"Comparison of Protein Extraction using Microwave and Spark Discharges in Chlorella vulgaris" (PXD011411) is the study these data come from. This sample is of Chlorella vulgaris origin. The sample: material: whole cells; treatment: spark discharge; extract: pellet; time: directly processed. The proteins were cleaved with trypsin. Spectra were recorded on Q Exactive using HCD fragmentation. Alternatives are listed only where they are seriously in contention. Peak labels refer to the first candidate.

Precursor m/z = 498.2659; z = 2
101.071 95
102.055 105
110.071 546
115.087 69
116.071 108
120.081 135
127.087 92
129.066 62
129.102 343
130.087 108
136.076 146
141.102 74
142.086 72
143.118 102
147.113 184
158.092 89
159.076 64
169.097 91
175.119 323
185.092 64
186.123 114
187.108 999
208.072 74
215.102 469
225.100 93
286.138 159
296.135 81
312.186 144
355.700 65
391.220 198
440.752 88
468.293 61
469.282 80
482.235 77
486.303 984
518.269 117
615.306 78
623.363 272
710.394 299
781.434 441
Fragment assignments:
- 175.119: y1 +R
- 486.303: y4 +PTL
- 623.363: y5 +H
- 312.186: y5^2
- 710.394: y6 +S
- 355.700: y6^2
- 781.434: y7 +A
- 391.220: y7^2
- 440.752: y8^2 +V
- 215.102: b2 +DV
- 286.138: b3 +A
- 158.092: y1-17
- 468.293: y4-18
- 469.282: y4-17
- 187.108: a2
- 159.076: internal-AS
- 225.100: internal-SH
- 296.135: internal-ASH
- 110.071: Imm-H
Sequence: DVASHPTLR [almost certain, 99%]
Modified residues: none; Theoretical neutral mass: 994.5196 Da; Share of listed intensity explained: 70%; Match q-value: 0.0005; Source protein: Uncharacterized protein (D9Q98_004762, A0A9D4YXR7); Residues: 6-14; Organism: Chlorella vulgaris; Precursor neutral mass: 994.517 Da; Stretches of unproven order: P6-L8